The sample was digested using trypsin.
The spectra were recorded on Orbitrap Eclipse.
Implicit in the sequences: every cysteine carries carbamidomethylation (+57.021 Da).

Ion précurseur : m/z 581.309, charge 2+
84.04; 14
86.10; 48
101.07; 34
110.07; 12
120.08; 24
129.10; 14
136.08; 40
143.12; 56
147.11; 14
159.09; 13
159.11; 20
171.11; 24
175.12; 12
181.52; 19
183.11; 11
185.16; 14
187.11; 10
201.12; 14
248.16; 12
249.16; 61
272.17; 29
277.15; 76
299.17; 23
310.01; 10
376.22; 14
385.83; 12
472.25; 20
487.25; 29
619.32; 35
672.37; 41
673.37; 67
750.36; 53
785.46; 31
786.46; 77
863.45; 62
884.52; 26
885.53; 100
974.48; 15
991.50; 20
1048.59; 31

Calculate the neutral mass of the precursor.
It comes to 1160.603 Da, via (m/z − 1.00728) × 2.

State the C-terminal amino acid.
Lysine, written K.

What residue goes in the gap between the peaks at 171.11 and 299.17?
That is a gap of 128.06, so it matches glutamine (Q) (residue mass 128.06).

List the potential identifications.
GLQLMNAWTK, 99%

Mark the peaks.
863.45 [y7]; 143.12 [a2]; 750.36 [y6]; 86.10 [immonium L/I]; 619.32 [y5]; 101.07 [immonium Q]; 487.25 [y8-18^2]; 171.11 [b2]; 299.17 [b3]; 991.50 [y8]; 974.48 [y8-17]; 84.04 [immonium Q-17]; 147.11 [y1]; 129.10 [y1-18]; 159.09 [immonium W]; 248.16 [y2]

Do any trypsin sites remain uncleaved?
Zero missed sites.